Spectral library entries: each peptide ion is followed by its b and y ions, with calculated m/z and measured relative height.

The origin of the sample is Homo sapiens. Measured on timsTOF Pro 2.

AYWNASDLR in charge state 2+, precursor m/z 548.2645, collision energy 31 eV
288.203	15	y2
403.230	7	y3
421.187	17	b3
490.262	15	y4
535.230	5	b4
561.299	20	y5
606.267	3	b5
675.342	100	y6
861.421	49	y7
1024.485	6	y8

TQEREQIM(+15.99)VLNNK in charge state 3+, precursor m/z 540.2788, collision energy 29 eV
367.697	55	y6++
375.199	30	y3
386.683	49	b6++
488.268	38	y8++
488.283	13	y4
516.743	40	b8++
587.351	57	y5
630.840	52	y10++
644.300	10	b5
695.361	59	y11++
734.387	100	y6
736.862	81	b12++
759.391	35	y12++
772.358	65	b6
847.471	12	y7
885.442	6	b7
1131.546	35	b9

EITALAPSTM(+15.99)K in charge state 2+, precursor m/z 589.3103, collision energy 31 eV
415.219	9	b4
528.303	82	b5
579.281	69	y5
650.318	79	y6
763.402	39	y7
834.439	37	y8
935.487	100	y9

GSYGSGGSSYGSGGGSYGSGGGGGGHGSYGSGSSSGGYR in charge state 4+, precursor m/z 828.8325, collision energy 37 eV
308.124	73	b3
357.164	31	y7++
365.146	34	b4
395.204	11	y3
452.178	35	b5
452.225	18	y4
509.199	8	b6
539.233	27	y11++
539.257	20	y5
566.221	31	b7
582.749	6	y12++
626.289	14	y6
653.253	15	b8
679.790	24	y14++
708.300	9	y15++
713.321	23	y7
736.811	35	y16++
740.285	36	b9
765.322	30	y17++
770.343	41	y8
793.833	22	y18++
822.343	38	y19++
850.854	28	y20++
857.375	24	y9
894.370	61	y21++
903.348	17	b10
914.396	28	y10
922.881	100	y22++
960.369	19	b11
1004.412	34	y23++
1046.405	8	b26++
1047.401	9	b12
1047.928	25	y24++
1076.439	36	y25++
1077.460	13	y11
1104.423	3	b13
1104.950	36	y26++
1118.432	14	b28++
1133.461	20	y27++
1161.444	11	b14
1164.492	4	y12
1176.977	18	y28++
1205.487	30	y29++
1218.466	22	b15
1221.513	4	y13
1305.498	18	b16

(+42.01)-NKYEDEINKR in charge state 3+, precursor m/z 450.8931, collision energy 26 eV
285.156	30	b2
303.214	50	y2
330.195	67	y5++
387.709	55	y6++
417.257	71	y3
448.219	73	b3
452.230	77	y7++
530.341	52	y4
533.762	84	y8++
577.262	77	b4
588.780	58	b9++
659.383	33	y5
692.289	43	b5
774.410	100	y6
821.331	42	b6
903.453	70	y7
1066.516	51	y8

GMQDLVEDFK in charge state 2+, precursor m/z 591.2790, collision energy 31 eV
409.208	52	y3
538.251	51	y4
545.239	60	b5
637.319	73	y5
644.307	50	b6
750.403	50	y6
865.430	93	y7
888.377	65	b8
993.489	100	y8
1035.445	45	b9
1124.529	38	y9

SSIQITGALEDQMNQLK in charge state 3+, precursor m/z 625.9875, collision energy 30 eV
388.255	36	y3
416.214	48	b4
502.298	38	y4
503.237	62	y8++
529.298	48	b5
559.779	50	y9++
623.808	98	y11++
630.346	26	b6
633.339	66	y5
687.367	31	b7
730.874	57	y13++
758.404	75	b8
761.397	54	y6
871.488	100	b9
876.424	63	y7
1000.531	34	b10
1005.467	44	y8
1118.551	60	y9
1347.657	16	y12
1460.741	46	y13

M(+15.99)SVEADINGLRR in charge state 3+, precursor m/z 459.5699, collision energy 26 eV
334.143	23	b3
364.730	49	y6++
422.243	7	y7++
444.304	21	y3
457.762	41	y8++
463.186	25	b4
501.326	8	y4
522.283	83	y9++
571.817	99	y10++
615.333	100	y11++
615.369	17	y5
728.453	17	y6
843.480	18	y7
914.517	10	y8
1043.559	7	y9

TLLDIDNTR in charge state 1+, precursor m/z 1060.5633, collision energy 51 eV
390.210	70	y3
505.237	88	y4
618.321	15	y5
671.361	100	b6
846.432	54	y7
886.452	76	b8
959.516	30	y8

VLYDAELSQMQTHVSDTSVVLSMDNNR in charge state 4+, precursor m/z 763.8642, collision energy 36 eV
376.223	27	b3
425.198	31	y7++
518.232	56	y4
649.272	29	y5
691.330	64	b6
736.304	77	y6
804.414	28	b7
849.388	100	y7
891.446	34	b8
909.422	59	b16++
948.457	28	y8
951.952	31	y17++
1003.462	68	b18++
1181.560	87	y21++
1382.644	32	b25++

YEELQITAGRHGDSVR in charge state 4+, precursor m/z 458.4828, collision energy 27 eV
293.113	32	b2
361.219	35	y3
422.156	32	b3
442.228	43	y8++
476.246	36	y4
477.747	57	y9++
528.271	100	y10++
533.268	28	y5
535.240	20	b4
581.299	17	b10++
584.813	55	y11++
648.842	55	y12++
663.298	37	b5
670.327	43	y6
705.384	35	y13++
769.905	27	y14++